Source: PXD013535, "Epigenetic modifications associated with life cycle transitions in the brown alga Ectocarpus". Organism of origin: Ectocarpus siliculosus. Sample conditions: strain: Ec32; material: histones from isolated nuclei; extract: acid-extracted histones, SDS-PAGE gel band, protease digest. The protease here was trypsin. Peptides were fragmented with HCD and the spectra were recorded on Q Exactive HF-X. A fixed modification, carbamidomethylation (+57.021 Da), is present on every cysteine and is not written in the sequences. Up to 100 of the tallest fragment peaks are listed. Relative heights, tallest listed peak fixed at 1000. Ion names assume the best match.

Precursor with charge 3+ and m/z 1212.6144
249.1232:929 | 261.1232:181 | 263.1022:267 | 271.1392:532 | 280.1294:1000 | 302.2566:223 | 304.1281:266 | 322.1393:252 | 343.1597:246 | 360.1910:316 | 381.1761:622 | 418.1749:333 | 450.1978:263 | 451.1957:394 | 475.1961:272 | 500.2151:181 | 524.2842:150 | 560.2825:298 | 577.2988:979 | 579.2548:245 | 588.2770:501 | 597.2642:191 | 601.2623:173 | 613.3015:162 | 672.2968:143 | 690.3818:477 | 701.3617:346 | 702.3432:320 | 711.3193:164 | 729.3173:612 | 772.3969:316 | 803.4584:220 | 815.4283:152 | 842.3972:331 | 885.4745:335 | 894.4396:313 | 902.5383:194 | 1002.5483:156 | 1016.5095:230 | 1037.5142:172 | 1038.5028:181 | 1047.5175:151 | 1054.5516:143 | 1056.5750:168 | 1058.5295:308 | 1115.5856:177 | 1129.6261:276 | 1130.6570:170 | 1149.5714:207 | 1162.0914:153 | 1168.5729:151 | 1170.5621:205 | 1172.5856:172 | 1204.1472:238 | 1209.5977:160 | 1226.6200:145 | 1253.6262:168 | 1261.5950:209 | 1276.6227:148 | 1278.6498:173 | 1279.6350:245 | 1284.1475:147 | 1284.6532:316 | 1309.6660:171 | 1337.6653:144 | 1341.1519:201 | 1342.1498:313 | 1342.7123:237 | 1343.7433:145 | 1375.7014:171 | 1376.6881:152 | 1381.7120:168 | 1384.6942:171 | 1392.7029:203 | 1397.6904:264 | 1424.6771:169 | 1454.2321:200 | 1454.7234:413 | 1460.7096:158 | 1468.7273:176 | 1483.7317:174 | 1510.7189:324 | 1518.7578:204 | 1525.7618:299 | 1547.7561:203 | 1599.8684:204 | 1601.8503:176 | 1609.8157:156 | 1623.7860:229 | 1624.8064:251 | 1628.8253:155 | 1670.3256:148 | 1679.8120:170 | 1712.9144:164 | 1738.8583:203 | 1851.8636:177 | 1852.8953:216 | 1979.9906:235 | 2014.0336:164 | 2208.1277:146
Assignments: y2 (280.1294) | y3 (381.1761) | y5 (601.2623) | y6 (672.2968) | y7 (729.3173) | y8 (842.3972) | y29++ (1609.8157) | b3 (271.1392) | b4 (418.1749) | b5 (475.1961) | b6 (588.2770) | b7 (701.3617) | b8 (772.3969) | b9 (885.4745) | b10 (1016.5095) | b11 (1115.5856) | b13 (1381.7120) | b14 (1510.7189) | b15 (1623.7860) | b17 (1851.8636) | b18 (1979.9906) | b22++ (1226.6200) | b24++ (1341.1519) | b25++ (1397.6904) | b26++ (1454.2321) | y2-NH3 (263.1022) | y7-H2O (711.3193) | y12-H2O (1279.6350) | y19-H2O++ (1054.5516) | y31-NH3++ (1738.8583) | b31-NH3++ (1670.3256) | a6 (560.2825) | internal GYT-H2O (304.1281) | internal GYT (322.1393) | internal IND (343.1597) | internal PYV (360.1910) | internal PYVIND (702.3432) | b26++ iso1 (1454.7234)
Peptide: AAQM[+15.9949]GILALMVHEELNNKPYVINDLLGAGYTFN - 0.99
Modified residues: oxidation on M4; Formula: C163H255N41O49S2; Error: +1.4 ppm; Share of listed intensity explained: 45%; Bond coverage: 22 of 32; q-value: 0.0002; Neutral mass: 3634.821 Da